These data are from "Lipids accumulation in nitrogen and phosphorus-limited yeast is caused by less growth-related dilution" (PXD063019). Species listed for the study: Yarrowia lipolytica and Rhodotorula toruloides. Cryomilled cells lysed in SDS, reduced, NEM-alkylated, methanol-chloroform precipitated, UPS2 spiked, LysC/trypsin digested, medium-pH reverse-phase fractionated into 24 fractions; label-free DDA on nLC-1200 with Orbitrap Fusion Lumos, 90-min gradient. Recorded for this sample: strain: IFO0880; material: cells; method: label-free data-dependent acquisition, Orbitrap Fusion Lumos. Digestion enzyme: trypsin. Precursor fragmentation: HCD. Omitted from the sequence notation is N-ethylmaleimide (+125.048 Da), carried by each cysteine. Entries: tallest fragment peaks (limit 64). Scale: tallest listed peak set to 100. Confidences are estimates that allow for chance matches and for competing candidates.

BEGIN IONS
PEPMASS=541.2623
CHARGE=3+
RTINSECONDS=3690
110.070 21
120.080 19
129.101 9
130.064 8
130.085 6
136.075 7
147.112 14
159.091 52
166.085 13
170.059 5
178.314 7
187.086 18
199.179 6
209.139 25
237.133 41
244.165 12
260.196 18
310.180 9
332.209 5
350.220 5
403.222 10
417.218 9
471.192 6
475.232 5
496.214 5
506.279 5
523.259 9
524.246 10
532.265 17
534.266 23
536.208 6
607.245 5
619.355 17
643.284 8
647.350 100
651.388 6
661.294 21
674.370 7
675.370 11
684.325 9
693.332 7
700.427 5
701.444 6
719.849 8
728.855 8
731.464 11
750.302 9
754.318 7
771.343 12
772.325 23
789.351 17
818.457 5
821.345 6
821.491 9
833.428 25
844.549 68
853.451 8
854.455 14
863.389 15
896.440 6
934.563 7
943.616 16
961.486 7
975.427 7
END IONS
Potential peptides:
- TREFLWQEGHTAF, 99%
Chemical formula: C75H104N20O21 | Matched intensity: 46% | Neutral mass: 1620.765 Da
What each peak is:
| m/z | ion |
|---|---|
| 647.350 | b5 |
| 159.091 | immonium W |
| 833.428 | b6 |
| 772.325 | y7-NH3 |
| 534.266 | b4 |
| 661.294 | y6 |
| 110.070 | immonium H |
| 120.080 | immonium F |
| 789.351 | y7 |
| 619.355 | a5 |
| 166.085 | y1 |
| 771.343 | y7-H2O |
| 417.218 | b6++ |
| 684.325 | b11-H2O++ |
| 643.284 | y6-H2O |
| 728.855 | b12++ |
| 719.849 | b12-H2O++ |
| 961.486 | b7 |
| 693.332 | b11++ |
| 975.427 | y8 |
| 475.232 | y4 |